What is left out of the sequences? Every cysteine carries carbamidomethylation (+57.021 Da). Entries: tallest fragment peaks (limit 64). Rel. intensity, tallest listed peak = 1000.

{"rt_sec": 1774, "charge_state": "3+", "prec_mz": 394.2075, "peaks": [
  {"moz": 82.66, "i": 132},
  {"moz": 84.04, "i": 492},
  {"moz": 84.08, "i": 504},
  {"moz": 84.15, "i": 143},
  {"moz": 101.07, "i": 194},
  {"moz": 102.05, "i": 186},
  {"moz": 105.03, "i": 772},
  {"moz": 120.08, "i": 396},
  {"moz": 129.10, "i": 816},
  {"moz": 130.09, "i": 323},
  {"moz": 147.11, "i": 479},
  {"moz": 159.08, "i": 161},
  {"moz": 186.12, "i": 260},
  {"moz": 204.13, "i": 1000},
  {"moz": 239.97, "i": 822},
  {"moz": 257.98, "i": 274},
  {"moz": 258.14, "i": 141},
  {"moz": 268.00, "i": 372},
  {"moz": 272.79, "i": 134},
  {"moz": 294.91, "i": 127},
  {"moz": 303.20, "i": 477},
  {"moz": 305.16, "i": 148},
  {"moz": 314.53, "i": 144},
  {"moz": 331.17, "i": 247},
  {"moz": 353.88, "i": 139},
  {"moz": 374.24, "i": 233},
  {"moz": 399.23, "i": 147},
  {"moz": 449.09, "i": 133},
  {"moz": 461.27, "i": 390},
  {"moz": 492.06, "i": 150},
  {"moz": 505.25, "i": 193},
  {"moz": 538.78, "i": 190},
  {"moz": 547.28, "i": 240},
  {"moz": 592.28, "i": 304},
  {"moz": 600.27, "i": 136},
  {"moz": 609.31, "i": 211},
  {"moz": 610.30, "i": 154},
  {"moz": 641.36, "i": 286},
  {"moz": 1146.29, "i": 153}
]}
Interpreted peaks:
ion	m/z
y1 +K	147.11
y2 +G	204.13
y3 +V	303.20
y4 +A	374.24
y5 +S	461.27
b3 +SSR	331.17
b6 +FGG	592.28
y1-H2O	129.10
y1-NH3	130.09
y2-H2O	186.12
y11-NH3(2+)	538.78
int SAV	258.14
imm. Q-NH3	84.04
imm. K-NH3	84.08
imm. Q	101.07
imm. F	120.08
What it could be:
* SSRFGGQSAVGK (prob. 99%)
Mods: none | Elemental formula: C49H81N17O17 | Cleavages seen: 7 of 11 | Observed mass: 1179.601 Da | Order taken from the database: S1-R3, F4-G6

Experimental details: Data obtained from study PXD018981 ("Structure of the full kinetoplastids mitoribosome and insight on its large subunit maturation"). Organisms in this study: Leishmania tarentolae and Trypanosoma cruzi cruzi. Digest: trypsin. Instrument of acquisition: Q Exactive.